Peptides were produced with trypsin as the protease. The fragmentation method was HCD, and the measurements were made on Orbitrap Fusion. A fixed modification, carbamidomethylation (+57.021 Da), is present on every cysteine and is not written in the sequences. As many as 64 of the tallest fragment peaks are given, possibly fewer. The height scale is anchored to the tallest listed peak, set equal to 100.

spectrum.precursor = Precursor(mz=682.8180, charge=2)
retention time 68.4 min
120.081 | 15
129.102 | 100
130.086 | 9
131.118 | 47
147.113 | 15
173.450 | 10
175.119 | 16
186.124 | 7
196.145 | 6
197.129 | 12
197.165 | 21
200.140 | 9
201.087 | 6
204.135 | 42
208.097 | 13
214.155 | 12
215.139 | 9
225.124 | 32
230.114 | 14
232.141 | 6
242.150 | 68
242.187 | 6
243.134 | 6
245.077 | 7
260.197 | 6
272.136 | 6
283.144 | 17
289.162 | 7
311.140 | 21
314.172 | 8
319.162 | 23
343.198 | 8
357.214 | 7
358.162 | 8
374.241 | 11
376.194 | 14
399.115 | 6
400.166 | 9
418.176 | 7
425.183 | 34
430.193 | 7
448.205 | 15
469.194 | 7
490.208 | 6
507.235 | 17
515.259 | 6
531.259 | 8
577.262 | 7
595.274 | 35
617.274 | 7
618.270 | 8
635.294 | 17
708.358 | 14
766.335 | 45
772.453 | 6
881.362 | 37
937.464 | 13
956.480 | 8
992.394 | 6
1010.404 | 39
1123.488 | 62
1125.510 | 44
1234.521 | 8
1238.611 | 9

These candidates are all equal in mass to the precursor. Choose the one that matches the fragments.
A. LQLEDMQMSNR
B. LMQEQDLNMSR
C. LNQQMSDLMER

A, LQLEDMQMSNR. Matches among the b and y ions: 10 for A, 2 for B and 1 for C.

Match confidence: 99%
Matched peaks:
y1	175.119
a2	214.155
b2-17	225.124
b2	242.150
y2-17	272.136
y2	289.162
LED internal	358.162
y3	376.194
y4-17	490.208
y4	507.235
y5-17	618.270
y5	635.294
y6	766.335
y7	881.362
y8-18	992.394
y8	1010.404
y9	1123.488
y10-17	1234.521